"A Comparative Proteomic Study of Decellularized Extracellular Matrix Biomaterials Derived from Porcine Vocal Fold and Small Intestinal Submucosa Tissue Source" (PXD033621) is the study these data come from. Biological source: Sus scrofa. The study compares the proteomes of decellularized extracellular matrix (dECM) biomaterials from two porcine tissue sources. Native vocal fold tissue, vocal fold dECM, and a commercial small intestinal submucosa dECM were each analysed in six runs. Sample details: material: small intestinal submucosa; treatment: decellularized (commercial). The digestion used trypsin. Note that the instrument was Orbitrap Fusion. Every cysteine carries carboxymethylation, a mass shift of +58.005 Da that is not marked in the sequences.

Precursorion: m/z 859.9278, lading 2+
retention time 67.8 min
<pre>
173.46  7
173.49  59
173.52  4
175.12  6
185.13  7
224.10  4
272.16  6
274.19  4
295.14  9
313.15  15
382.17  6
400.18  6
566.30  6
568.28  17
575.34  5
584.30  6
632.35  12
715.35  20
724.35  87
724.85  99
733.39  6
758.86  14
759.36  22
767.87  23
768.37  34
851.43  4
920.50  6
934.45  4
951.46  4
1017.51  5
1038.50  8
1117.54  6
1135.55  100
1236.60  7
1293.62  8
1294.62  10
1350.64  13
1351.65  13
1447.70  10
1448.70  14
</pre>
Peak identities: {"y1": 175.12, "b2": 185.13, "b3": 272.16, "y2": 274.19, "int. ASPG": 313.15, "b7-H2O": 566.30, "y10²⁺": 568.28, "b7": 584.30, "y6": 632.35, "y14-H2O²⁺": 715.35, "y14²⁺": 724.35, "y14²⁺ 13C": 724.85, "y15-H2O²⁺": 758.86, "y15-H2O²⁺ 13C": 759.36, "y15²⁺": 767.87, "y15²⁺ 13C": 768.37, "y8-NH3": 934.45, "y8": 951.46, "y9": 1038.50, "y10-H2O": 1117.54, "y10": 1135.55, "y11": 1236.60, "y12": 1293.62, "y12 13C": 1294.62, "y13": 1350.64, "y13 13C": 1351.65, "y14": 1447.70, "y14 13C": 1448.70}
First choice: LASPGGTPSW(+31.99)TGPGFVR
Confidence: high
Mods: dioxidation on W10 | Precursor error: -0.8 ppm